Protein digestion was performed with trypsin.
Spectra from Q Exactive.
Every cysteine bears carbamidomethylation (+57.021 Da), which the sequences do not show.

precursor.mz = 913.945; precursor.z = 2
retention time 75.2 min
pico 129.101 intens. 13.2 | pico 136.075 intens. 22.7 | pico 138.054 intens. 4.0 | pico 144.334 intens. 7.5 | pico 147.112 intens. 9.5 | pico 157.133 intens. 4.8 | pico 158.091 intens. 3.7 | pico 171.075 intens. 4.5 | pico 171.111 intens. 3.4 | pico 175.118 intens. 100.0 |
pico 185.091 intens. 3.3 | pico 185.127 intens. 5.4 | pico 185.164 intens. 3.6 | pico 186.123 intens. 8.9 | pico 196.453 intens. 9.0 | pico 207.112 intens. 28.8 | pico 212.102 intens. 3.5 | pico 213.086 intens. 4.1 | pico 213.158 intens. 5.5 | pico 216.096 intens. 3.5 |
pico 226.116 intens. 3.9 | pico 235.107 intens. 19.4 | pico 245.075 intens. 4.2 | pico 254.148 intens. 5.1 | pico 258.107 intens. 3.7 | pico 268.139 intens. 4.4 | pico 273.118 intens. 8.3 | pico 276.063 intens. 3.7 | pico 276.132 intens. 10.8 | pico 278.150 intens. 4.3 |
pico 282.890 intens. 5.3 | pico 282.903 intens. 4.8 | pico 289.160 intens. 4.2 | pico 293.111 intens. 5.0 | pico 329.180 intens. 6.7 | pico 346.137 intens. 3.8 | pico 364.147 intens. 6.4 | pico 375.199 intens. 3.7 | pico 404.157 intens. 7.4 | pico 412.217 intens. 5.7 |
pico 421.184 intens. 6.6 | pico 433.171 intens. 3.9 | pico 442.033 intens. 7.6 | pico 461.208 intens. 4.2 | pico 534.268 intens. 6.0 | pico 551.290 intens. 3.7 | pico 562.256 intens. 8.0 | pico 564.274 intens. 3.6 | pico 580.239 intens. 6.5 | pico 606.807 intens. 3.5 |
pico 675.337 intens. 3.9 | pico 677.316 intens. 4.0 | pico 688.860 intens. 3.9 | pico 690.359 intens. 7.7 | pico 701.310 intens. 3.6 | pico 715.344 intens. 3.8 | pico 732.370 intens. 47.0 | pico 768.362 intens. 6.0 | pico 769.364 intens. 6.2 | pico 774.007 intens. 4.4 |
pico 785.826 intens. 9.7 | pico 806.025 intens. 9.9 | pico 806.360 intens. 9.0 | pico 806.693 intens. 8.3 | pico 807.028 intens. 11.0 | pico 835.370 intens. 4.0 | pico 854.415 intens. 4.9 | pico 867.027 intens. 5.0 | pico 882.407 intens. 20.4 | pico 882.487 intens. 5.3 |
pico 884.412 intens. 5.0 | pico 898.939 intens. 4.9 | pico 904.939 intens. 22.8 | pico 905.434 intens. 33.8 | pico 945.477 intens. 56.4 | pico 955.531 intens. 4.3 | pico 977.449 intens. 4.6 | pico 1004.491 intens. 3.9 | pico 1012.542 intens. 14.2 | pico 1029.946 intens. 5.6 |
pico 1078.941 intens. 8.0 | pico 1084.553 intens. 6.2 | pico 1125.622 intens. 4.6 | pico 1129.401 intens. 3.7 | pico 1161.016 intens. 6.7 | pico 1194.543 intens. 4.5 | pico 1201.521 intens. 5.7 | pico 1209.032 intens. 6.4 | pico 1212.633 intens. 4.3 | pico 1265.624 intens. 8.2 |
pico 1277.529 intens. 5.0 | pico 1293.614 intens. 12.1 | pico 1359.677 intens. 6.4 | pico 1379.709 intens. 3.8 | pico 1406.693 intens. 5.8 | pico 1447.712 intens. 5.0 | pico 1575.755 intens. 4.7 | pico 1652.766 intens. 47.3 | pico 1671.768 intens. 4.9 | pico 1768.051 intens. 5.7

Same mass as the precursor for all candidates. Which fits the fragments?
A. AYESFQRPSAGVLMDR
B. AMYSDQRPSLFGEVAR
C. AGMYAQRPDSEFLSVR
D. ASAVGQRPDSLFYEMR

Answer: A

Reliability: 99%
Peaks accounted for:
* 136.075 = imm Y
* 158.091 = y1-NH3
* 175.118 = y1
* 185.091 = internal PS
* 185.164 = internal VL-CO
* 207.112 = a2
* 213.158 = internal VL
* 216.096 = internal SAG
* 235.107 = b2
* 273.118 = y2-NH3
* 276.132 = internal FQ
* 293.111 = internal YE
* 346.137 = b3-H2O
* 364.147 = b3
* 404.157 = y3-NH3
* 412.217 = internal PSAGV
* 421.184 = y3
* 433.171 = b4-H2O
* 534.268 = y4
* 551.290 = y10 2+
* 580.239 = b5-H2O
* 606.807 = y11-NH3 2+
* 688.860 = y12 2+
* 690.359 = y6
* 732.370 = y13 2+
* 769.364 = b14 2+
* 854.415 = a7
* 882.407 = b7
* 904.939 = prec-H2O 2+
* 905.434 = prec-NH3 2+
* 945.477 = y9
* 1084.553 = y10-NH3
* 1194.543 = b11
* 1265.624 = a12
* 1293.614 = b12
* 1359.677 = y12-NH3
* 1406.693 = b13
* 1575.755 = y14-NH3
* 1652.766 = b15